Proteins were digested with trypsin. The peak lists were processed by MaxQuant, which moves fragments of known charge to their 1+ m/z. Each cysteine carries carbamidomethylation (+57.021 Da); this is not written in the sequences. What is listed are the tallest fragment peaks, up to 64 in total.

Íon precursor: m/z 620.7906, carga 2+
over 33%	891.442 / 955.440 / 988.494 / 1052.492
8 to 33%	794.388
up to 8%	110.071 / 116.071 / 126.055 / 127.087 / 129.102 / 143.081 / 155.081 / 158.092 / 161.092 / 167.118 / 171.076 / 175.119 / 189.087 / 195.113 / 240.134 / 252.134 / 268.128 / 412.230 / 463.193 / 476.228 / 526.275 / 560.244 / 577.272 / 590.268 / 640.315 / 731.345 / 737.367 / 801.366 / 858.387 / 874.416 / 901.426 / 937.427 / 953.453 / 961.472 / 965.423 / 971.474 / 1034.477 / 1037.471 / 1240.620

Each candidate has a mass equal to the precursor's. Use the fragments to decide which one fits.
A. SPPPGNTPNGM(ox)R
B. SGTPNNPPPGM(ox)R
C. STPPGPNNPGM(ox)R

It's C: STPPGPNNPGM(ox)R. The matched b and y ions number 3 for A, 3 for B and 9 for C.

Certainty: 98%
Fragment ions: {"y1-NH3": 158.092, "a2": 161.092, "b2-H2O": 171.076, "y1": 175.119, "b2": 189.087, "int(PPG)": 252.134, "b3-H2O": 268.128, "y4-CH4SO": 412.230, "y4": 476.228, "y5-CH4SO": 526.275, "y11++": 577.272, "y5": 590.268, "y6-CH4SO": 640.315, "y7-CH4SO": 737.367, "y8-CH4SO": 794.388, "y7": 801.366, "y8": 858.387, "y9-CH4SO": 891.442, "y9": 955.440, "y10-CH4SO": 988.494, "y10": 1052.492}